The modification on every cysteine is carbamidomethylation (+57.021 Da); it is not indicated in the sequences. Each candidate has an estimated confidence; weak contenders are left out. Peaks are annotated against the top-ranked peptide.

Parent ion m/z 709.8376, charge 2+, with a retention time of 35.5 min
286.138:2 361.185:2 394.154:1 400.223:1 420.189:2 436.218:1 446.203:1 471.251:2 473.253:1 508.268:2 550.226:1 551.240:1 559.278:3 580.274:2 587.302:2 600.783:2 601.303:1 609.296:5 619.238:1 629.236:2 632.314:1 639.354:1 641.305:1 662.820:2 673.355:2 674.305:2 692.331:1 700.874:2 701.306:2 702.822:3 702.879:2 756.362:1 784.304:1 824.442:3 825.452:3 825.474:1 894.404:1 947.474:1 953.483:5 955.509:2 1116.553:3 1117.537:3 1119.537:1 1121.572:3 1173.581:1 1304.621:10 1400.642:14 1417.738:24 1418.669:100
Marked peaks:
| m/z | ion |
|---|---|
| 508.268 | y_3 +FWR |
| 824.442 | y_6 +STK |
| 953.483 | y_7 +E |
| 1116.553 | y_8 +Y |
| 609.296 | y_9 2+ +T |
| 1304.621 | y_10 +S |
| 600.783 | y_9-NH3 2+ |
| 1418.669 | p |
Candidate: NSTYESTKFWR - 90%
Modified residues: none | Elemental formula: C64H91N17O20 | Mass error: -1.4 ppm | Backbone bonds with an ion: 6 of 10 | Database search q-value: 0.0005

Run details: The sample was sourced from Flavobacterium johnsoniae. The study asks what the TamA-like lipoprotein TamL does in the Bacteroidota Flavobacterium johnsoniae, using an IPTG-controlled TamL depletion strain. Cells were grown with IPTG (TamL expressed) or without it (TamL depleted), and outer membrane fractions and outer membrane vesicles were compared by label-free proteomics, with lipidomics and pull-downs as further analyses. Sample details: medium: CYE medium. Proteolytic enzyme: trypsin. Which instrument? timsTOF Pro.